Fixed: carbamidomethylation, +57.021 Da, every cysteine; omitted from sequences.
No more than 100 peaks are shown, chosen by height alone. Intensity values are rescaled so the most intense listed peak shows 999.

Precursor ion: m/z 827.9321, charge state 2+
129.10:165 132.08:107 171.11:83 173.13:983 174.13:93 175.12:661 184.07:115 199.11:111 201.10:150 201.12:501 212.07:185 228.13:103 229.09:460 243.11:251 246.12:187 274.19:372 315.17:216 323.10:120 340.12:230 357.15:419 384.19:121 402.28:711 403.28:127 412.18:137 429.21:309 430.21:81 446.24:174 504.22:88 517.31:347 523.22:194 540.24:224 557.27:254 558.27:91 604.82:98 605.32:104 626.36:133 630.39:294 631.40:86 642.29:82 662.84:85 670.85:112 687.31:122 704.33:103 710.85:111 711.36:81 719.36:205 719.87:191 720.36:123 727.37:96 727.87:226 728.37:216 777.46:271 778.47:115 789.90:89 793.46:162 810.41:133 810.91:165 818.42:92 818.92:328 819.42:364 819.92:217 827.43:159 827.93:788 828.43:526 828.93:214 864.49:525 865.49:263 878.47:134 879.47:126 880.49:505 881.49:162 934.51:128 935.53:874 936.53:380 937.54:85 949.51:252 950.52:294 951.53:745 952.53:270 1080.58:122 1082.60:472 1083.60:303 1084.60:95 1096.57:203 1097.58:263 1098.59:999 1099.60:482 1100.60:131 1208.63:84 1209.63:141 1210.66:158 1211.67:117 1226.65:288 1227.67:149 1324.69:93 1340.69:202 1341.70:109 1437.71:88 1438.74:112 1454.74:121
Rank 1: TLN(deam)NQFASFIDKVR at M+1 (0.80); alternatively TLN(deam)N(deam)QFASFIDKVR (0.10)
The 1 Da shift has two readings: isotope or deamidation.
Source protein: Keratin, type II cytoskeletal 78 (KRT78, Q8N1N4)
Residues: 117-130
Protein's organism: Homo sapiens
Precursor neutral mass: 1653.850 Da (M+1 peak)
Ions assigned, taking the likeliest candidate: 175.12 = y1; 274.19 = y2; 402.28 = y3; 403.28 = y3 M+1; 517.31 = y4; 630.39 = y5; 631.40 = y5 M+1; 777.46 = y6; 778.47 = y6 M+1; 818.42 = prec-H2O++; 818.92 = prec-NH3++; 819.42 = prec-NH3++ M+1; 819.92 = prec-NH3++ M+2; 827.43 = prec++; 827.93 = prec++ M+1; 828.43 = prec++ M+2; 828.93 = prec++ M+3; 864.49 = y7; 865.49 = y7 M+1; 935.53 = y8; 936.53 = y8 M+1; 937.54 = y8 M+2; 1082.60 = y9; 1083.60 = y9 M+1; 1084.60 = y9 M+2; 1210.66 = y10; 1211.67 = y10 M+1; 1324.69 = y11

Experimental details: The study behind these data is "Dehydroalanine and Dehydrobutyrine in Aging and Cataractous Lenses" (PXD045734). Biological source: Homo sapiens. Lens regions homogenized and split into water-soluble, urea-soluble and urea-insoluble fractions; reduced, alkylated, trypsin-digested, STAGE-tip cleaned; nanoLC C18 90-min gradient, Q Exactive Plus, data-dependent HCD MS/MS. The proteins underwent trypsin digestion. Note that fragmentation was by HCD.